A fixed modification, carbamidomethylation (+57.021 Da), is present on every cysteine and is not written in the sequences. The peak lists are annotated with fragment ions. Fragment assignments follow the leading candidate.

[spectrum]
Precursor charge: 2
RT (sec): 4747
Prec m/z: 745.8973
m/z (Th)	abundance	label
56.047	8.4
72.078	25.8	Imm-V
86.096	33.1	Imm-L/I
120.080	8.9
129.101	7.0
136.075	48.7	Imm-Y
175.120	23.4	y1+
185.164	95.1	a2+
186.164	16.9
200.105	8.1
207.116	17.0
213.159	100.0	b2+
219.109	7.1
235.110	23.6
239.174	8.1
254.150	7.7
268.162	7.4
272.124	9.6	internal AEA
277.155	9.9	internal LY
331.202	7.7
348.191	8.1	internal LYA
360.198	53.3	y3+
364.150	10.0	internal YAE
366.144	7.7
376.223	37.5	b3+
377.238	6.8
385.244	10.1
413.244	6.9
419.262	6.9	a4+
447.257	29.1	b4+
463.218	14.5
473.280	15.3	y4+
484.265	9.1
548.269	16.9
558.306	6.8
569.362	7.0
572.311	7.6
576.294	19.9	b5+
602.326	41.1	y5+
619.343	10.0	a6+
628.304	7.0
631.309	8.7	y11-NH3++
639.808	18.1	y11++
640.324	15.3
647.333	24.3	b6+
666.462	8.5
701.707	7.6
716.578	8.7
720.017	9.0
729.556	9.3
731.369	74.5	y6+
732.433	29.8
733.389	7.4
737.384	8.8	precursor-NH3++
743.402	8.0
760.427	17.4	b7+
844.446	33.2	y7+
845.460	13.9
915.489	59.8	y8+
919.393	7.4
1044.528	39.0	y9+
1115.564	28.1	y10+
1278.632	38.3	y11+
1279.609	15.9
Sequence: VLYAEALEELGQR
Assignment confidence: near certain
Could also be: none
Modifications: none
Formula: C66H107N17O22
Cleavages seen: 10 of 12
Organism: Haloferax mediterranei
Measured neutral mass: 1489.780 Da
Order taken from the database: V1-L2, G11-Q12

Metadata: The biological material was derived from Haloferax mediterranei ATCC 33500. Enzyme used for proteolysis: trypsin. The experiment used CID for fragmentation.